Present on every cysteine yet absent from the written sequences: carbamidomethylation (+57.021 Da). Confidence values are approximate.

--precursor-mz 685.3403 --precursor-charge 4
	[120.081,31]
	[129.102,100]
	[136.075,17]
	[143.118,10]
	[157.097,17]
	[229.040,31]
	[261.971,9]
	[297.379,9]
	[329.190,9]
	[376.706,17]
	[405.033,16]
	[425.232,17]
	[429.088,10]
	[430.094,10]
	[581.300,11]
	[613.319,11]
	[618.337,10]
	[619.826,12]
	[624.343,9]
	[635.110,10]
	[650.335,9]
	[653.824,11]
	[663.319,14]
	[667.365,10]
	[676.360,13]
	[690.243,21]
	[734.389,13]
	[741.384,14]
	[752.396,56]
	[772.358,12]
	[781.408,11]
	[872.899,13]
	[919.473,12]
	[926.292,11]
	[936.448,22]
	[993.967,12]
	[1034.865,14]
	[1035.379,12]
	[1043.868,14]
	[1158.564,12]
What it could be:
  KSHSLAQPPEFDSGVETFSIHAEKP	strong, 90%
Modified residues: none
Calculated mass: 2737.3348 Da
Precursor error: -1.0 ppm
Matched intensity: 33%
Measured neutral mass: 2737.332 Da
Residues whose order the peaks leave open: K1-A6, P9-V15, E16-F18, S19-I20, H21-P25
Annotated peaks: [(581.30, "y5"), (781.41, "y7 +SI"), (1158.56, "y10 +ETF"), (993.97, "y18^2"), (624.34, "b6"), (752.40, "b7 +Q"), (376.71, "b7^2"), (425.23, "b8^2 +P"), (676.36, "y6-H2O"), (936.45, "y17-H2O^2"), (734.39, "b7-H2O"), (120.08, "immonium F")]

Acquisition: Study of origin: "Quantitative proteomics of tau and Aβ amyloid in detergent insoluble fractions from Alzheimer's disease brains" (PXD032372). Species sampled: Homo sapiens. Sample details: material: frontal cortex; clinical group: Alzheimer's disease. Proteins were digested with Lys-N. The fragmentation method was HCD, and the measurements were made on Orbitrap Eclipse.